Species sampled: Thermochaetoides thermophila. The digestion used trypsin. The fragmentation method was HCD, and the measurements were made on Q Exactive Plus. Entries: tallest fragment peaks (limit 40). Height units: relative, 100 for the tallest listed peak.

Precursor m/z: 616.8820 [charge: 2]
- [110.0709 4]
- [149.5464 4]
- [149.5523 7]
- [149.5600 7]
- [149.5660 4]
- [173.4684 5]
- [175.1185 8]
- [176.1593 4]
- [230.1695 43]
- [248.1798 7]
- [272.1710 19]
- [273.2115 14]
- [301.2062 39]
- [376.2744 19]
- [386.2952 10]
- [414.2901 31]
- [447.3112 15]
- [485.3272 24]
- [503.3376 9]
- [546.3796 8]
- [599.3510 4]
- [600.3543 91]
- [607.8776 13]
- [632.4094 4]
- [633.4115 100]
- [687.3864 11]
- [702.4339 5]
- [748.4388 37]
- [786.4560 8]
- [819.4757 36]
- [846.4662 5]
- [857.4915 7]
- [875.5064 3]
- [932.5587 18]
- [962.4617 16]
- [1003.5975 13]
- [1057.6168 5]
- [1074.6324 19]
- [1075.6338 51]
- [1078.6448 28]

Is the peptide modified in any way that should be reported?
Yes. Modification(s): a TMT 6/10/11-plex tag on the N-terminus, deamidation on N4 and a TMT 6/10/11-plex tag on K8.

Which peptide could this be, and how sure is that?
[+229.1629]-AIAN[+0.9840]SVAK[+229.1629]
Chance of being right: 99%

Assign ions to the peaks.
376.27 y1, 447.31 y2, 546.38 y3, 633.41 y4, 748.44 y5, 819.48 y6, 932.56 y7, 301.21 b1, 414.29 b2, 485.33 b3, 600.35 b4, 687.39 b5, 786.46 b6, 857.49 b7, 273.21 a1, 386.30 a2, 607.88 prec-H2O^2+, 230.17 cleaved tag

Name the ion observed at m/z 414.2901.
The peak at m/z 414.2901 is the ion b2, which here means the first 2 residues (AI), charge 1+.

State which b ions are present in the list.
b1, b2, b3, b4, b5, b6 and b7.